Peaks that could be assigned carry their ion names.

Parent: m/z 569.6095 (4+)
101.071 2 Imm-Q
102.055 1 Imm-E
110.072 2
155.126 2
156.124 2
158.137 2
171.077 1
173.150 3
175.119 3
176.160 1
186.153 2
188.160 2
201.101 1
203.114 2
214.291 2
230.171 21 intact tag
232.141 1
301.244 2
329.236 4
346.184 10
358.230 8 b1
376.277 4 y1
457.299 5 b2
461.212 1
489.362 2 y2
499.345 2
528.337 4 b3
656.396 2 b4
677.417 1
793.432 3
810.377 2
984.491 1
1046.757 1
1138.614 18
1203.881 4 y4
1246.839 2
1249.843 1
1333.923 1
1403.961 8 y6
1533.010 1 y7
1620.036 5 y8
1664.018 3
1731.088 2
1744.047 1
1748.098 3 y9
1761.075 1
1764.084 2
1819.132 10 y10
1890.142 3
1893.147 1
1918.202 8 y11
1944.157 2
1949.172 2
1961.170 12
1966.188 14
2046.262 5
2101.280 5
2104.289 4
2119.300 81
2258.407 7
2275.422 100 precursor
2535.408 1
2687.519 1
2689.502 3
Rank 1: [TMT6plex]-QVAQSEAEK[TMT6plex]K[TMT6plex]LK[TMT6plex]
Probability: 99%
Chemical formula: C90[13C]16H183N21[15N]4O28
Precursor error: +0.3 ppm
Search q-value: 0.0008
From protein: Zinc finger CCCH domain-containing protein 15 (ZC3H15, Q8WU90)
Species: Homo sapiens

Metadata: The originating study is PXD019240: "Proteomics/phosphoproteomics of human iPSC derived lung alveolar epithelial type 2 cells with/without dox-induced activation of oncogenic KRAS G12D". Organism of origin: Homo sapiens. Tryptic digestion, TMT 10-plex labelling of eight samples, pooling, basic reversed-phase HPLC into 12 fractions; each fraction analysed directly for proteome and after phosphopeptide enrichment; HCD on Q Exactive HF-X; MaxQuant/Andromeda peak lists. The sample was digested using trypsin. Mass spectrometer used: Q Exactive HF-X. Where isotope peaks gave a fragment's charge, it was converted to its singly charged m/z.